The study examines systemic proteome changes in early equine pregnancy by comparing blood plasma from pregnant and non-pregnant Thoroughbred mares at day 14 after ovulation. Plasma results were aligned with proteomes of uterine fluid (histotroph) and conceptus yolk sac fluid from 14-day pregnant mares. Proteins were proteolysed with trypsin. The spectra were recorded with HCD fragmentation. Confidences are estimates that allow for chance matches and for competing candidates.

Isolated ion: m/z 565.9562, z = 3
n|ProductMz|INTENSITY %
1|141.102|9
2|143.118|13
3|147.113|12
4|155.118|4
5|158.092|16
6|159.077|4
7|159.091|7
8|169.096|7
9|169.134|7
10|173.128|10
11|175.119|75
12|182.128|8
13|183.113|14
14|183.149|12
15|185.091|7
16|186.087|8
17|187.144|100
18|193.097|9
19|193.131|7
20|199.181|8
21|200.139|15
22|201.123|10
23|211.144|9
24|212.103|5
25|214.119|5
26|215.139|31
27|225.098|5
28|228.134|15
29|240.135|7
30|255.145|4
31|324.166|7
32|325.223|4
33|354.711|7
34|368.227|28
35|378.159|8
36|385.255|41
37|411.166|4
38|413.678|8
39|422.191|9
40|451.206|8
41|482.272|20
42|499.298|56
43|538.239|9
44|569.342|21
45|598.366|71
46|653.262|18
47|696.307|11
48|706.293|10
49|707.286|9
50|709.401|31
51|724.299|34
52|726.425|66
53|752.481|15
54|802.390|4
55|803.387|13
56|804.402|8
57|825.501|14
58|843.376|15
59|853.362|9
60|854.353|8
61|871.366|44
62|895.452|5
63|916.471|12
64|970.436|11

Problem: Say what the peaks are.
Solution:
175.119 → y1
385.255 → y3
193.131 → y3++
499.298 → y4
598.366 → y5
726.425 → y6
186.087 → b2
451.206 → b4
538.239 → b5
653.262 → b6
724.299 → b7
871.366 → b8
970.436 → b9
368.227 → y3-NH3
482.272 → y4-NH3
709.401 → y6-NH3
706.293 → b7-H2O
853.362 → b8-H2O
158.092 → a2
696.307 → a7
843.376 → a8
183.149 → internal PL-CO
200.139 → internal VQ-CO
211.144 → internal PL
212.103 → internal NP
214.119 → internal VN
225.098 → internal HS
228.134 → internal VQ

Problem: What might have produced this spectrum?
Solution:
1. GQQHSDAFVQVNPLR - 0.99

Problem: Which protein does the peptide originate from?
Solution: glutathione transferase (A0A5F5PNV1), residues 38 to 52; the same sequence is also encoded elsewhere (other genes: 2).

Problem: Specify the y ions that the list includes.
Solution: y1, y3, y4, y5 and y6.